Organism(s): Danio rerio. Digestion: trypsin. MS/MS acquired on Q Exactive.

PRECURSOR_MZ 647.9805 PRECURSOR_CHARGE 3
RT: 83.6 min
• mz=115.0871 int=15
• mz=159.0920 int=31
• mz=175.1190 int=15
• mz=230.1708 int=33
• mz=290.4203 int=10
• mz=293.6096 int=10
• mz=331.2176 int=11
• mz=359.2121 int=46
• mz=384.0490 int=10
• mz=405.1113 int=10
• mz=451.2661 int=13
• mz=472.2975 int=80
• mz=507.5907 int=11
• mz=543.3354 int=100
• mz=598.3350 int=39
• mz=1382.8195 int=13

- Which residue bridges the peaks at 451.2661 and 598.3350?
  Delta = 147.0689; match: phenylalanine (F) (residue mass 147.0684).

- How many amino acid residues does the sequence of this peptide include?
  The peptide has 13 residues.

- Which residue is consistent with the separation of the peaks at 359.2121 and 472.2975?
  The spacing of 113.0854 matches leucine or isoleucine (L/I), whose residue mass is 113.0841.

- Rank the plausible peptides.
  (tmt)-ELAPC(cam)DENWFYIR [0.99]

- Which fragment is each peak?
  543.3354 is b3; 472.2975 is b2; 359.2121 is b1; 598.3350 is y4; 230.1708 is whole tag; 159.0920 is immonium W; 175.1190 is y1; 451.2661 is y3; 331.2176 is a1

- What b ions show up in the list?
  b1, b2 and b3.

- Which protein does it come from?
  Small ribosomal subunit protein eS19 (rps19, A0A0R4IJ49), residues 51 to 63.

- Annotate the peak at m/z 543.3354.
  m/z 543.3354 is identified as b3, representing the first 3 residues (ELA), charge 1+.

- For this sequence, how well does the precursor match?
  The computed m/z is 647.9837; the error is therefore -5.0 ppm.